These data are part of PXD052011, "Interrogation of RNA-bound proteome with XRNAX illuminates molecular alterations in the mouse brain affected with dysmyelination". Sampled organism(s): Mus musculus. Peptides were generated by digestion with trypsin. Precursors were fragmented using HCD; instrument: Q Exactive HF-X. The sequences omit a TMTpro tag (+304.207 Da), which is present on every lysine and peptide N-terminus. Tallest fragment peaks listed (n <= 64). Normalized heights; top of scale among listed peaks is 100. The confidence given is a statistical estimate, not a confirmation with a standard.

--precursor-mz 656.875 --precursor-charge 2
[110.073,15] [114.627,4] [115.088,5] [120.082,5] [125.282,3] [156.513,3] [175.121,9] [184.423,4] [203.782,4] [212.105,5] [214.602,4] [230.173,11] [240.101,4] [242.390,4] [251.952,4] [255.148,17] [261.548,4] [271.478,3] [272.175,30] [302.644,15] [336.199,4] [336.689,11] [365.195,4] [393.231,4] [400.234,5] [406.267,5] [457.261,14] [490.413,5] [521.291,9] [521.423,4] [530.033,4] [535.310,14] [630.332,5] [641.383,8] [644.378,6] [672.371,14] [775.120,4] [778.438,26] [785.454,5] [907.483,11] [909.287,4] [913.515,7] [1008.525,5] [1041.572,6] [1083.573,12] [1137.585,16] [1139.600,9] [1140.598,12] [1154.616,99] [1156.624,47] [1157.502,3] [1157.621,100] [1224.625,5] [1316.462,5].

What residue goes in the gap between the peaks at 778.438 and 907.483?
The separation is 129.045, consistent with glutamine (Q) with deamidation at residue mass 129.043.

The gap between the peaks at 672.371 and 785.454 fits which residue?
The spacing comes out at 113.083. That corresponds to leucine or isoleucine (L/I), residue mass 113.084.

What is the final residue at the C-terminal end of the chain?
Arginine [R].

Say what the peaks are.
110.07 = Imm-H, 175.12 = y1, 255.15 = y2-NH3, 272.18 = y2, 393.23 = b4++, 400.23 = y3, 406.27 = b1, 457.26 = b5++, 521.29 = b6++, 535.31 = b2, 641.38 = y5, 644.38 = a3, 672.37 = b3, 778.44 = y6, 785.45 = b4, 907.48 = y7, 913.52 = b5, 1041.57 = b6

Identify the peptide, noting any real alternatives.
TQ[Deamidated]HIQQPR
Match probability: 99%

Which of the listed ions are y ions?
y1, y2, y3, y5, y6 and y7.

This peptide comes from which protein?
Death-associated protein 1 (Dap, Q91XC8), residues 94 to 101.

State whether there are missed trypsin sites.
Zero missed sites.